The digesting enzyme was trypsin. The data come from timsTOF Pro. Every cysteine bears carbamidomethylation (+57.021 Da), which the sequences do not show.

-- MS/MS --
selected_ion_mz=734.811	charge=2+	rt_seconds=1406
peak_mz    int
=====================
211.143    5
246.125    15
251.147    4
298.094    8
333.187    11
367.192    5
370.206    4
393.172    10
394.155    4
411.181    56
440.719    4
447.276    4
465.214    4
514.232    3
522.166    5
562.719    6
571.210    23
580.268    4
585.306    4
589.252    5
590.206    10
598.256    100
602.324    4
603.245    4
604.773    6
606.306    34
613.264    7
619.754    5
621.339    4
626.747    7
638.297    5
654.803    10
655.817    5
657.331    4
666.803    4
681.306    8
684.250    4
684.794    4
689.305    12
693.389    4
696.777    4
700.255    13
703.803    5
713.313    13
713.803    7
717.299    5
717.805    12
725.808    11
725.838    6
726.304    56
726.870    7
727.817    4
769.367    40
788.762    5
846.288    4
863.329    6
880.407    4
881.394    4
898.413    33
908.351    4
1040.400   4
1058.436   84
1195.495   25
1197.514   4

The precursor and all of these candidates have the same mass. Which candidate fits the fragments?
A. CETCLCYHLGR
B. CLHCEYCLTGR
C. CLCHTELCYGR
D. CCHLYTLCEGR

Result: B, CLHCEYCLTGR. Tally of matched b and y ions: 1 for A, 12 for B, 5 for C and 3 for D.

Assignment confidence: high
Annotation:
333.187 y3
606.306 y5
769.367 y6
898.413 y7
1058.436 y8
1195.495 y9
598.256 y9^2
654.803 y10^2
411.181 b3
571.210 b4
700.255 b5
863.329 b6
880.407 y7-H2O
881.394 y7-NH3
589.252 y9-H2O^2
393.172 b3-H2O
246.125 a2
725.808 prec-H2O^2
726.304 prec-NH3^2
590.206 HCEY internal